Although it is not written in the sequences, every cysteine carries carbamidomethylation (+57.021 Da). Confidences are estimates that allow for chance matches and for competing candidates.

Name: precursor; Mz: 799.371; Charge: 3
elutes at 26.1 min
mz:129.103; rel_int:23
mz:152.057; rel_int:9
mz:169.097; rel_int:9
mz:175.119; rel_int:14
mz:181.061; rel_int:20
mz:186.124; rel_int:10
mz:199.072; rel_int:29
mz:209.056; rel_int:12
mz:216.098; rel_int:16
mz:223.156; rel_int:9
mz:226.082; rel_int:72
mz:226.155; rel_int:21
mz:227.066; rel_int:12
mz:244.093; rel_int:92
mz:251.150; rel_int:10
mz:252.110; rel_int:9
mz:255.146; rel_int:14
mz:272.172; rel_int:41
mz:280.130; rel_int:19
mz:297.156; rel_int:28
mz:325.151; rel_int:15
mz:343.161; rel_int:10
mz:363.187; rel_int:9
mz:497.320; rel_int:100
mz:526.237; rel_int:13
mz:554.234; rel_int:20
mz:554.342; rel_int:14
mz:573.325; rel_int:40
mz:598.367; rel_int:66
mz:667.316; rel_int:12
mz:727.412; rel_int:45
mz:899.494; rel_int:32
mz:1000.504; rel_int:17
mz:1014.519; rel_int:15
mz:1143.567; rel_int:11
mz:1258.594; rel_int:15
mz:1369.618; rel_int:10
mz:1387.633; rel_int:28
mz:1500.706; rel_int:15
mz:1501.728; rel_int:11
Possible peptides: {"ENVSTNNHIEDEDTAETPKPR": "99%"}
Matched intensity: 69% | Observed mass: 2395.091 Da | Order not shown by the fragments: E1-N2, S4-H8, T14-A15, P18-K19
Fragment matches: 175.12 y1; 216.10 a2; 223.16 internal HI-CO; 226.08 b2-H2O; 226.16 internal PK; 227.07 b2-NH3; 244.09 b2; 251.15 internal HI; 252.11 internal NH; 255.15 y2-NH3; 272.17 y2; 325.15 b3-H2O; 343.16 b3; 497.32 y4; 598.37 y5; 727.41 y6; 899.49 y8; 1014.52 y9; 1143.57 y10; 1258.59 y11; 1369.62 y12-H2O; 1387.63 y12; 1500.71 y13

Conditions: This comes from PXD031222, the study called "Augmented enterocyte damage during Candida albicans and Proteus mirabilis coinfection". The study covers Candida albicans and Proteus mirabilis HI4320. Recorded for this sample: strain: HI4320; medium: KBM cell culture medium; treatment: none (unconditioned medium); time: 5 h. Protease used: trypsin. Mass spectrometer: Q Exactive HF.